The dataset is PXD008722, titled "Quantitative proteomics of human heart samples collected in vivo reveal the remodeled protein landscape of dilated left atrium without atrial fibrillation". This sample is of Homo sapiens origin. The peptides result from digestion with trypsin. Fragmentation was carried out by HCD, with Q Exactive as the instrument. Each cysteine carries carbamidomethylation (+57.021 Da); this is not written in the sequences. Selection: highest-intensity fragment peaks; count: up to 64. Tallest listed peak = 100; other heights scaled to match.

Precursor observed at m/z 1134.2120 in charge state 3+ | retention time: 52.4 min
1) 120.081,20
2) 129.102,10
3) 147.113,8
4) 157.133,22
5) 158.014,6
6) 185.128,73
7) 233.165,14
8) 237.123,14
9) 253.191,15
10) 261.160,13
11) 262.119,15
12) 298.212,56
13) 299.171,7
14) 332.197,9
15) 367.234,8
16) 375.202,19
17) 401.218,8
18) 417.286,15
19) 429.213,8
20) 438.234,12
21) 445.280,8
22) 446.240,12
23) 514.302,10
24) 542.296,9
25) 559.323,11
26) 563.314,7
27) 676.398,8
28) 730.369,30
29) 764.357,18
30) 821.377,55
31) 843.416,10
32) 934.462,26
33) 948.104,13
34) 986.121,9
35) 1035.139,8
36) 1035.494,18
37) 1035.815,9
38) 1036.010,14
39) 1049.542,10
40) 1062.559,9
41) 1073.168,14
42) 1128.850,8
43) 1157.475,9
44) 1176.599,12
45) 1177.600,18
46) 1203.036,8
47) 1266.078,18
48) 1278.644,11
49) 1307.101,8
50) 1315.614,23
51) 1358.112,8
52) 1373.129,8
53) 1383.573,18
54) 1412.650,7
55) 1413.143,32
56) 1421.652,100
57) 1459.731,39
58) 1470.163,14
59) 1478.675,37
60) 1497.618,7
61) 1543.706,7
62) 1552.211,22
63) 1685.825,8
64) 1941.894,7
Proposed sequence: LALFNPDVCWDRNNPEPWNKLGPNDQYK - 0.99
Elemental formula: C153H222N42O45S
Monoisotopic mass: 3399.6095 Da
Precursor error: +1.4 ppm
Matched intensity: 76%
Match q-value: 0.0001
Protein: Cytochrome c oxidase subunit NDUFA4 (NDUFA4, O00483)
Species: Homo sapiens
Measured neutral mass: 3399.614 Da
Marked peaks:
120.081: immonium F
129.102: y1-H2O
147.113: y1
157.133: a2
185.128: b2
233.165: int LF-CO
261.160: int LF
262.119: int FN
298.212: b3
332.197: int ALF
375.202: int LFN
417.286: a4
438.234: y3
445.280: b4
446.240: int ALFN
542.296: b5-NH3
559.323: b5
730.369: y12(2+)
764.357: y6
821.377: y7
843.416: y14(2+)
934.462: y8
1035.139: y25(3+)
1062.559: y9
1176.599: y10
1266.078: y20(2+)
1307.101: y21-NH3(2+)
1315.614: y21(2+)
1373.129: y22(2+)
1412.650: y23-H2O(2+)
1413.143: y23-NH3(2+)
1421.652: y23(2+)
1459.731: y12
1470.163: y24-NH3(2+)
1478.675: y24(2+)
1543.706: y25-NH3(2+)
1552.211: y25(2+)
1685.825: y14
1941.894: b16